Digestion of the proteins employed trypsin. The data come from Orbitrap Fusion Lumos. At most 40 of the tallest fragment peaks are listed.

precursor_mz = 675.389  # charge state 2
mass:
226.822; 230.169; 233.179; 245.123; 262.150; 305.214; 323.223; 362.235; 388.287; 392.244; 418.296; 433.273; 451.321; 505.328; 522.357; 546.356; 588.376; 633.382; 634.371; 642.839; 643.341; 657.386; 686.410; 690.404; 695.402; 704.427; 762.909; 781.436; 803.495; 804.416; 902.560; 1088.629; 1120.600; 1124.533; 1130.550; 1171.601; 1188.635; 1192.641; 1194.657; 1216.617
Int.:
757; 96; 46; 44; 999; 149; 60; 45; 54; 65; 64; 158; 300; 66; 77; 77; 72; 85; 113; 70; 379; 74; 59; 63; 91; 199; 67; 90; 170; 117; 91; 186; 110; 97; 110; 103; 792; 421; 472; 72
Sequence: [TMTpro]-GALSAVVADSR (almost certain)
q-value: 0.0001
Neutral mass: 1348.763 Da
Assigned peaks:
y2 +SR 262.150
y8 804.416
b1 +[TMTpro]-G 362.235
b2 +A 433.273
b3 +L 546.356
b4 +S 633.382
b5 +A 704.427
b6 +V 803.495
b7 +V 902.560
b9 +AD 1088.629
y2-NH3 245.123
b5-H2O 686.410
intact tag 305.214